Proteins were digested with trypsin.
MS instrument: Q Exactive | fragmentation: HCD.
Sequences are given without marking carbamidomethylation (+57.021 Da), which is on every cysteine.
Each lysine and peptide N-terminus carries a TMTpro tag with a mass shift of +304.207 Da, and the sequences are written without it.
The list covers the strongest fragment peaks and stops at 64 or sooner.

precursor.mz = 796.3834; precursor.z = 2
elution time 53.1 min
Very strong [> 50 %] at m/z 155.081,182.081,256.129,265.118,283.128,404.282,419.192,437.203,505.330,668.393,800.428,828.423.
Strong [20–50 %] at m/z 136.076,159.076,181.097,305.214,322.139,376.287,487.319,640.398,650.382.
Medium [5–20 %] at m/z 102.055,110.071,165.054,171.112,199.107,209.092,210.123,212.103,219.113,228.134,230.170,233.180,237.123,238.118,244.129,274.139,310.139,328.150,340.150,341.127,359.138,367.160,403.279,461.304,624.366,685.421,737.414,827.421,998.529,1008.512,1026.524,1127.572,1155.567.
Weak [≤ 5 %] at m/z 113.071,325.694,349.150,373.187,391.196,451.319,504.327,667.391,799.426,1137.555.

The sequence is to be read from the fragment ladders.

The neutral mass is 1590.752 Da for the 2+ precursor at m/z 796.3834.

Here is the y series, read from the C-terminus and starting from water plus a proton (19.018):
y1 182.081: +163.063 = Y
y2 283.128: +101.047 = T
y3 340.150: +57.022 = G
y4 437.203: +97.053 = P
Last y ion to MH+: 1154.56 = a stretch that the mass alone does not identify

b series, read from the N-terminus, beginning at a proton (1.007):
b1 404.282: +403.275 = V with the terminal +304.21
b2 505.330: +101.048 = T
b3 668.393: +163.063 = Y
b4 828.423: +160.030 = C(+57.02)
b6 1026.524: +198.101 = a gap that could be P + T
b7 1155.567: +129.043 = E

Result: VTYC(198.101 Da)EPGTY, incomplete where a mass is shown.

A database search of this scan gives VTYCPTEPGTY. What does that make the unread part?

198.101: PT, 198.100 by calculation
The whole peptide comes to 1590.756 Da, against 1590.752 measured.

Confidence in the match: 99%
Fragment matches: {"E immonium": 102.055, "Y immonium": 136.076, "internal-PG": 155.081, "internal-GT": 159.076, "internal-PT-CO": 171.112, "internal-PT-H2O": 181.097, "y1": 182.081, "internal-PT": 199.107, "internal-PGT-H2O": 238.118, "internal-PGT": 256.129, "y2-H2O": 265.118, "y2": 283.128, "tag ion": 305.214, "internal-PTE-H2O": 310.139, "y3-H2O": 322.139, "internal-PTE": 328.150, "y3": 340.150, "internal-CPT-H2O": 341.127, "internal-CPT": 359.138, "a1": 376.287, "b1": 404.282, "y4-H2O": 419.192, "y4": 437.203, "b2-H2O": 487.319, "b2": 505.330, "a3": 640.398, "b3-H2O": 650.382, "b3": 668.393, "a4": 800.428, "b4": 828.423, "a6": 998.529, "b6-H2O": 1008.512, "b6": 1026.524, "a7": 1127.572, "b7-H2O": 1137.555, "b7": 1155.567}